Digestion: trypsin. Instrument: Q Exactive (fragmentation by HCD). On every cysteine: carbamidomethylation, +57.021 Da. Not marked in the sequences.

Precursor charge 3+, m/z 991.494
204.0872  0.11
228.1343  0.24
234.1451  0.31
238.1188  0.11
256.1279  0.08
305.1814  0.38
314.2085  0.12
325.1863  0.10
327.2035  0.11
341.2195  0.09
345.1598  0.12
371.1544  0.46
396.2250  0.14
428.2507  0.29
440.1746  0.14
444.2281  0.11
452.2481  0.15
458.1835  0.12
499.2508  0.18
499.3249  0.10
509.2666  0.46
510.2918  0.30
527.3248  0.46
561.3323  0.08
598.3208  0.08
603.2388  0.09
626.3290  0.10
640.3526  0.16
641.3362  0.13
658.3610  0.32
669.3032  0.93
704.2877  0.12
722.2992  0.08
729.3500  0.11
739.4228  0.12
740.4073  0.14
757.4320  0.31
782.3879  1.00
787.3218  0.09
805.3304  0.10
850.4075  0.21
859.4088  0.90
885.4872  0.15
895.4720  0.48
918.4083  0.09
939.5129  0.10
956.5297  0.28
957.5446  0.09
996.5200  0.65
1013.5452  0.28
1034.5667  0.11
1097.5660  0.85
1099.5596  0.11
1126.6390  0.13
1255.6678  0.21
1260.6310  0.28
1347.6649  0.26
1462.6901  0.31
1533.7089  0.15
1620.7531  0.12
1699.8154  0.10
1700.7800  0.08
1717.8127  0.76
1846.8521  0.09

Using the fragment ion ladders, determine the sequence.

Precursor m/z = 991.494, charge = 3+, neutral mass = 2971.460 Da.

Take water plus a proton (19.018) as the start and read the y series from the C-terminus:
y2 234.1451: +215.1273 = perhaps K + S (order unknown)
y3 305.1814: +71.0363 = A
y4 452.2481: +147.0667 = F
y5 509.2666: +57.0185 = G
y6 669.3032: +160.0366 = C(+57.02)
y7 782.3879: +113.0847 = L/I
y8 895.4720: +113.0841 = L/I
y9 996.5200: +101.0480 = T
y10 1097.5660: +101.0460 = T
y11 1260.6310: +163.0650 = Y
y12 1347.6649: +87.0339 = S
y13 1462.6901: +115.0252 = D
y15 1620.7531: +158.0630 = perhaps A + S, or G + T (order unknown)
y16 1717.8127: +97.0596 = P
y17 1846.8521: +129.0394 = E
Subtracting the last y ion from MH+: 1125.62 = a gap, left open

b fragments, read from the N-terminus, starting with one proton (1.007):
b? 314.2085: +313.2012 = a gap, left open
b? 428.2507: +114.0422 = N
b? 527.3248: +99.0741 = V
b? 658.3610: +131.0362 = M
b? 757.4320: +99.0710 = V
b? 885.4872: +128.0552 = Q
b? 956.5297: +71.0425 = A
b? 1013.5452: +57.0155 = G
b? 1126.6390: +113.0938 = L/I
b? 1255.6678: +129.0288 = E

Partial sequence: <313.2012>NVMVQAGLEP<158.0630>DSYTTLLCGFA<215.1273>. Each L may be isoleucine.

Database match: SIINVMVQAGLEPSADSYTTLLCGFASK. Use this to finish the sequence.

SII weighs 313.200, for the gap of 313.2012.
SA weighs 158.069, for the gap of 158.0630.
SK weighs 215.127, for the gap of 215.1273.
Peptide mass: 2971.467 Da (calculated).

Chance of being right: 0.99
Identified fragments:
228.13	internal-IN
234.15	y2
238.12	internal-PSA-H2O
256.13	internal-PSA
305.18	y3
314.21	b3
327.20	internal-INV
341.22	internal-IIN
345.16	internal-NVM
371.15	internal-PSAD
428.25	b4
444.23	internal-NVMV
452.25	y4
499.32	a5
509.27	y5
510.29	b5-NH3
527.32	b5
640.35	b6-H2O
641.34	b6-NH3
658.36	b6
669.30	y6
739.42	b7-H2O
740.41	b7-NH3
757.43	b7
782.39	y7
850.41	y16-H2O(2+)
859.41	y16(2+)
885.49	b8
895.47	y8
956.53	b9
996.52	y9
1013.55	b10
1097.57	y10
1126.64	b11
1255.67	b12
1260.63	y11
1347.66	y12
1462.69	y13
1620.75	y15
1699.82	y16-H2O
1700.78	y16-NH3
1717.81	y16
1846.85	y17